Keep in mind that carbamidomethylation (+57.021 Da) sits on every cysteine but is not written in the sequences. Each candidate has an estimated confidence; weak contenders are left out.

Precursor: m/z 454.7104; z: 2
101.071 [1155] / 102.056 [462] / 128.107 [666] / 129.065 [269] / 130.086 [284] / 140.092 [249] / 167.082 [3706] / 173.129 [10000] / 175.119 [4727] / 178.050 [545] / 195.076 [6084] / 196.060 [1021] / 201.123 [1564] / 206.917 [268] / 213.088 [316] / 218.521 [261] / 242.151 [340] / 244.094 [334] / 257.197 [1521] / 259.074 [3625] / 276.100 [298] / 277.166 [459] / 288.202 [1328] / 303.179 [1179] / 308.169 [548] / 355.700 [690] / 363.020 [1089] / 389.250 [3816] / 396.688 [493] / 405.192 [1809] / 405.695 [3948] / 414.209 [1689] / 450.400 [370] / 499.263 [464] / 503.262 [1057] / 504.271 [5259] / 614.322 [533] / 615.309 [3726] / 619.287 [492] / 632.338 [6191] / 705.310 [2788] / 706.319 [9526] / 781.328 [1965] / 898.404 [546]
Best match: EM[+15.9949]QDTIR (prob. 0.99)
Mods: oxidation on M2
Monoisotopic mass: 907.4069 Da
Mass error: -0.8 ppm
Explained intensity: 30%
Bond coverage: 4 of 6
Source protein: Male fertility factor kl3 (kl-3, A8Y5B7)
Neutral mass: 907.406 Da
Peak annotations: 101.071 imm Q, 102.056 a1+, 175.119 y1+, 213.088 b2-CH4SO+, 259.074 b2-H2O+, 288.202 y2+, 389.250 y3+, 614.322 y5-H2O+, 615.309 y5-NH3+, 632.338 y5+

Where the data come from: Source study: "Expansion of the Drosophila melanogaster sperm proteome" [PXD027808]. The specimen is from Drosophila melanogaster. Proteolysis: trypsin. Instrument for these spectra: Q Exactive.